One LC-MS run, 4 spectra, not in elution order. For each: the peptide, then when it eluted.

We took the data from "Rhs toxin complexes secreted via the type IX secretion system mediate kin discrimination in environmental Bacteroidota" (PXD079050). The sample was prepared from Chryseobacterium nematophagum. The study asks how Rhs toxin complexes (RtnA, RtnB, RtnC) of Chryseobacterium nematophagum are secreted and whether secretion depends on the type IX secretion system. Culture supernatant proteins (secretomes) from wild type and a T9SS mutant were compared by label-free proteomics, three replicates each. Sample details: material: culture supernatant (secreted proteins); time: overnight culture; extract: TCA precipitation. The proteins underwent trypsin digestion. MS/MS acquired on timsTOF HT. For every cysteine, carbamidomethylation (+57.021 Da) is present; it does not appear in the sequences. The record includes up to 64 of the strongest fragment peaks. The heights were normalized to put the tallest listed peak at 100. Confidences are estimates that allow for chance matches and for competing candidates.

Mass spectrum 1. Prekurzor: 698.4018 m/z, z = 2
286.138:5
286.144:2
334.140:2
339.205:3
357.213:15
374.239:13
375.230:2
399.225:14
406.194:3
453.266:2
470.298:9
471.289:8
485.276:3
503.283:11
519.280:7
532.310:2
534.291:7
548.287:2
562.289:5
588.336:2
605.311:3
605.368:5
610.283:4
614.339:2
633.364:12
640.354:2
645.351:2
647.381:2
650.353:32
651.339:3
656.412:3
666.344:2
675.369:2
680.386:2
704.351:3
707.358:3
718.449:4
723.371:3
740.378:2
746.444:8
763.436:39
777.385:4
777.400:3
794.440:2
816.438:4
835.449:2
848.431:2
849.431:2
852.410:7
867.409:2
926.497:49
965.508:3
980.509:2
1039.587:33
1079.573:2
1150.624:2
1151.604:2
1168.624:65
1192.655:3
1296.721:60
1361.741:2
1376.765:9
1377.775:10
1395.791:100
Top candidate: VKELYIFEGLGK (confidence 99%)
Identified fragments: y4 (374.24) | y5 (503.28) | y6 (650.35) | y7 (763.44) | y8 (926.50) | y9 (1039.59) | y10 (1168.62) | y11 (1296.72) | b3 (357.21) | b4 (470.30) | b5 (633.36) | b6 (746.44) | b9 (1079.57) | b10 (1192.66) | y5-H2O (485.28) | y10-H2O (1150.62) | y10-NH3 (1151.60) | y11-NH3++ (640.35) | b3-H2O (339.21) | b4-NH3 (453.27) | a5 (605.37) | a6 (718.45) | precursor (1395.79) | int. FEG (334.14) | int. ELY (406.19) | int. ELYI (519.28) | int. KELY (534.29)
RT (min): 45.6

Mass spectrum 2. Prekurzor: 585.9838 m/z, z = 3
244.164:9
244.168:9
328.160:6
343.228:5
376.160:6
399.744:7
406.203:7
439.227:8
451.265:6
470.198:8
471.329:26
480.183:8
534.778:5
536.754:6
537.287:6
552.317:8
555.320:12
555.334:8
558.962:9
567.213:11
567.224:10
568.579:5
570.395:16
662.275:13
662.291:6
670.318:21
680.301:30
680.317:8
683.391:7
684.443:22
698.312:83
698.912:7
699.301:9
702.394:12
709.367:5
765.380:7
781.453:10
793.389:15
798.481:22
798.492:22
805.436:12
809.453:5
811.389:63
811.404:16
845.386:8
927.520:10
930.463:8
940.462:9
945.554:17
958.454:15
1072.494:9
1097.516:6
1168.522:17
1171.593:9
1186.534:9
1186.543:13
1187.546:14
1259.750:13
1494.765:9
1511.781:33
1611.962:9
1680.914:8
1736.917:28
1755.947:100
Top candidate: GSDTHSLIFNNVKVPK (confidence 99%)
Identified fragments: y2 (244.16) | y3 (343.23) | y4 (471.33) | y5 (570.40) | y6 (684.44) | y7 (798.48) | y7++ (399.74) | y8 (945.55) | b7 (698.31) | b8 (811.39) | b8++ (406.20) | b9 (958.45) | b10 (1072.49) | b10++ (536.75) | b11 (1186.54) | b15++ (805.44) | y7-NH3 (781.45) | y15-H2O (1680.91) | b5-H2O (480.18) | b6-H2O (567.21) | b7-H2O (680.30) | b8-H2O (793.39) | b9-H2O (940.46) | b11-H2O (1168.52) | b14-H2O (1494.77) | a9 (930.46) | int. NNV (328.16) | int. FNN (376.16) | int. THSL (439.23) | int. HSLI (451.27) | b11 iso1 (1187.55)
RT (min): 34.7

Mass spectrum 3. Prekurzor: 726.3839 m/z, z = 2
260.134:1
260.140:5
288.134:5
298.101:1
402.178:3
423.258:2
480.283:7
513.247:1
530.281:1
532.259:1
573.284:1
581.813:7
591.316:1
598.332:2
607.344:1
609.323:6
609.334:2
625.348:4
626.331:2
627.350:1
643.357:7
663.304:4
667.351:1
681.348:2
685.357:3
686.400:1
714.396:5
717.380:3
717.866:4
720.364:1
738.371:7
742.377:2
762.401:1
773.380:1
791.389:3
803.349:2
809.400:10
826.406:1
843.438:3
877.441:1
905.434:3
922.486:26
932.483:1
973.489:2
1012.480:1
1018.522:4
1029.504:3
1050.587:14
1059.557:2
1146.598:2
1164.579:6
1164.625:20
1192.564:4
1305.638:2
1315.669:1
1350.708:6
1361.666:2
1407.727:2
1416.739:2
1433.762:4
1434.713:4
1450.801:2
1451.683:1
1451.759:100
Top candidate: TWNKLAEEGYIK (confidence 99%)
Identified fragments: y3 (423.26) | y4 (480.28) | y5 (609.32) | y6 (738.37) | y7 (809.40) | y8 (922.49) | y9 (1050.59) | y10 (1164.63) | y11 (1350.71) | b2 (288.13) | b3 (402.18) | b4 (530.28) | b5 (643.36) | b6 (714.40) | b7 (843.44) | b9 (1029.50) | b10 (1192.56) | b11 (1305.64) | y5-H2O (591.32) | y6-H2O (720.36) | y7-H2O (791.39) | y11-NH3++ (667.35) | b4-NH3 (513.25) | b5-H2O (625.35) | b5-NH3 (626.33) | b7-NH3 (826.41) | b9-NH3 (1012.48) | a2 (260.14) | a6 (686.40) | precursor-H2O++ (717.38) | precursor-NH3++ (717.87) | precursor (1451.76)
RT (min): 33.2

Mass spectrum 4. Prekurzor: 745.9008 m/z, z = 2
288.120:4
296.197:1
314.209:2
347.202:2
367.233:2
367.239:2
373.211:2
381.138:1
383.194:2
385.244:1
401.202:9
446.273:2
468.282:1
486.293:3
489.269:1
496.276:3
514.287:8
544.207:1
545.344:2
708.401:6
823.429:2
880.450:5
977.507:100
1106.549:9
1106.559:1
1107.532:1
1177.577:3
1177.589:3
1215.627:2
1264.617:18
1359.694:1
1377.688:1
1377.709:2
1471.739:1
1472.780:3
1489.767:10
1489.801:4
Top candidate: ILSAEPGDYVVTAR (confidence 99%)
Identified fragments: y3 (347.20) | y4 (446.27) | y5 (545.34) | y6 (708.40) | y7 (823.43) | y8 (880.45) | y9 (977.51) | y10 (1106.55) | y11 (1177.59) | y12 (1264.62) | y13 (1377.71) | b3 (314.21) | b4 (385.24) | b5 (514.29) | y13-H2O (1359.69) | b3-H2O (296.20) | b4-H2O (367.23) | b5-H2O (496.28) | a5 (486.29) | int. SAE (288.12) | int. LSAE (401.20)
RT (min): 37.8